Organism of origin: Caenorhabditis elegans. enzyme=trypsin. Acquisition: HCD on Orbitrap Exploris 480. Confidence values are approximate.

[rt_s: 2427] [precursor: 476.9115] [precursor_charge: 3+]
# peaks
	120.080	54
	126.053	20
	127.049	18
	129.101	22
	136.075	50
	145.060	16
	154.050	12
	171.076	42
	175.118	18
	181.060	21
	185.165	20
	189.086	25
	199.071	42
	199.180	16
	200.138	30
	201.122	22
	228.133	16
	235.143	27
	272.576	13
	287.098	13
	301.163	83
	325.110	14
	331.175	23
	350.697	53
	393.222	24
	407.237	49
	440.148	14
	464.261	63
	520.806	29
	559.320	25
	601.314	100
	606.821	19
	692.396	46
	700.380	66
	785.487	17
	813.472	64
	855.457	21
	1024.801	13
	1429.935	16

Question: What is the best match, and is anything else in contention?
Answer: ESGDNILVHAFAR - secure, 99%

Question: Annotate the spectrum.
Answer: 120.080 immonium F, 127.049 internal SG-H2O, 145.060 internal SG, 175.118 y_1, 189.086 a_2, 199.071 b_2-H2O, 200.138 internal NI-CO, 228.133 internal NI, 287.098 internal GDN, 301.163 y_5++, 350.697 y_6++, 393.222 y_3, 407.237 y_7++, 464.261 y_4, 520.806 y_9++, 601.314 y_5, 606.821 y_11++, 700.380 y_6, 813.472 y_7

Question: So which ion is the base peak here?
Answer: The peak at m/z 601.314 is the ion y_5, which here means the last 5 residues (HAFAR), charge 1+.

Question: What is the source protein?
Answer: NADAR domain-containing protein (CELE_F40F8.11, Q0G828), residues 350 to 362.